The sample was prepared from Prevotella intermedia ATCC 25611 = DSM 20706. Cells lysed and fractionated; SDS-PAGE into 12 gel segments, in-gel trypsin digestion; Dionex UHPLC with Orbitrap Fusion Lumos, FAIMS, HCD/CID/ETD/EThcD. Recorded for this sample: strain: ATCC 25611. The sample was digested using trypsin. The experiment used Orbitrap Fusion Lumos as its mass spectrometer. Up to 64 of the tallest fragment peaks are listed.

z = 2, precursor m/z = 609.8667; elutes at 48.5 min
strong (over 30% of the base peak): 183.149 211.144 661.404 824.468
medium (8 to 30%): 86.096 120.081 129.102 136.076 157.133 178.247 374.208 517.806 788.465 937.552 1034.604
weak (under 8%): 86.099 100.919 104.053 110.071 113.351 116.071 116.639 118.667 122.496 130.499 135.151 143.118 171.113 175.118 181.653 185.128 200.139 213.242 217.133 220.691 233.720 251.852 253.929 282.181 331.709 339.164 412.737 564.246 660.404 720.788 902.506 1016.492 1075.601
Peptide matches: {"IAPIYPLYLR": "99%"}
Elemental formula: C61H95N13O13; Calculated mass: 1217.7172 Da; Mass error: +1.3 ppm; Bond coverage: 5 of 9; Order not fixed by the main ion series: I1-A2, P6-L9
Peak identities: imm L/I (86.096); imm Y (136.076); a2 (157.133); y1 (175.118); PI-CO internal (183.149); b2 (185.128); PI internal (211.144); b3 (282.181); PIY internal (374.208); y6 2+ (412.737); y8 2+ (517.806); y5 (661.404); y6 (824.468); y7 (937.552); y8 (1034.604)